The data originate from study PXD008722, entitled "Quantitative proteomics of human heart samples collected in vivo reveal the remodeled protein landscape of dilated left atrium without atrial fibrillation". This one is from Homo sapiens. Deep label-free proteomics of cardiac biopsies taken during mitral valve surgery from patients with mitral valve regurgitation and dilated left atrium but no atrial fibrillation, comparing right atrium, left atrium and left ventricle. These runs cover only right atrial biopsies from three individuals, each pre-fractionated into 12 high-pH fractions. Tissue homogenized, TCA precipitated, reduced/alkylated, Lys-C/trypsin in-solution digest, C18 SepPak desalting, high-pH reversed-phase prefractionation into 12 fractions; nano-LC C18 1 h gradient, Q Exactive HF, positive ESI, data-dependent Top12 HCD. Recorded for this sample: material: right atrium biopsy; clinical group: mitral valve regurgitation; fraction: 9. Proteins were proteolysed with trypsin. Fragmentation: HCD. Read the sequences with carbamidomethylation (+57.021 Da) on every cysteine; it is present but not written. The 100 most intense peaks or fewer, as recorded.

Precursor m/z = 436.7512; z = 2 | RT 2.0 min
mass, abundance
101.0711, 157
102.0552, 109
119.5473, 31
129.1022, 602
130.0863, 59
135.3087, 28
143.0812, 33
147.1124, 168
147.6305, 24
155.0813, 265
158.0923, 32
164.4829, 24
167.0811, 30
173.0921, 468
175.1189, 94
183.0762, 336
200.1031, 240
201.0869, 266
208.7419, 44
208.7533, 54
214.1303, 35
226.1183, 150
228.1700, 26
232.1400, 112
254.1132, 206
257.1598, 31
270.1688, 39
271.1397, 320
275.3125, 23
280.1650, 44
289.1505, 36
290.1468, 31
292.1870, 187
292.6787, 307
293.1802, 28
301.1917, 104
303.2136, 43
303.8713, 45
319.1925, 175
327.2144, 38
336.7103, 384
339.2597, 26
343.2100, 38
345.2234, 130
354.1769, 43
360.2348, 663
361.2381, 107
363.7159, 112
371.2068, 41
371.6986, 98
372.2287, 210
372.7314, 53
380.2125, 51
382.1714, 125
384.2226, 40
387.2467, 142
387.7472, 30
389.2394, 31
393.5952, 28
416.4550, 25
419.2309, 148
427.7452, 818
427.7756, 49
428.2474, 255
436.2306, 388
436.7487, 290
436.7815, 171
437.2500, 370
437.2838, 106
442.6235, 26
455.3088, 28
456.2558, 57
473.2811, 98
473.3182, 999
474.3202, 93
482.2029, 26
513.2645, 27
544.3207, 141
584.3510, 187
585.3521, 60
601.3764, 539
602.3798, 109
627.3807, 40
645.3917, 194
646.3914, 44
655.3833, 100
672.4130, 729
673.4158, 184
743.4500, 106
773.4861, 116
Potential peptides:
  EAAQLGRK (very high, 99%)
Modifications: none
Chemical formula: C36H65N13O12
Backbone bonds with an ion: 7 of 7
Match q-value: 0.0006
Organism: Homo sapiens
Observed mass: 871.488 Da
Assigned peaks: 101.0711: imm(Q), 102.0552: a1, 129.1022: y1-H2O, 130.0863: y1-NH3, 143.0812: int. AA, 147.1124: y1, 173.0921: a2, 183.0762: b2-H2O, 200.1031: int. AQ, 201.0869: b2, 214.1303: int. GR, 254.1132: b3-H2O, 271.1397: int. AAQ, 292.6787: y5-NH3²⁺, 293.1802: y5-NH3²⁺+i, 301.1917: y5²⁺, 303.2136: y2, 327.2144: int. LGR, 336.7103: y6²⁺, 343.2100: y3-NH3, 360.2348: y3, 361.2381: y3+i, 363.7159: y7-NH3²⁺, 372.2287: y7²⁺, 372.7314: y7²⁺+i, 382.1714: b4-H2O, 384.2226: int. AAQL, 427.7452: prec-H2O²⁺, 428.2474: prec-H2O²⁺+i, 436.7487: prec²⁺, 455.3088: y4-H2O, 473.3182: y4, 474.3202: y4+i, 513.2645: b5, 584.3510: y5-NH3, 585.3521: y5-NH3+i, 601.3764: y5, 602.3798: y5+i, 655.3833: y6-NH3, 672.4130: y6, 673.4158: y6+i, 743.4500: y7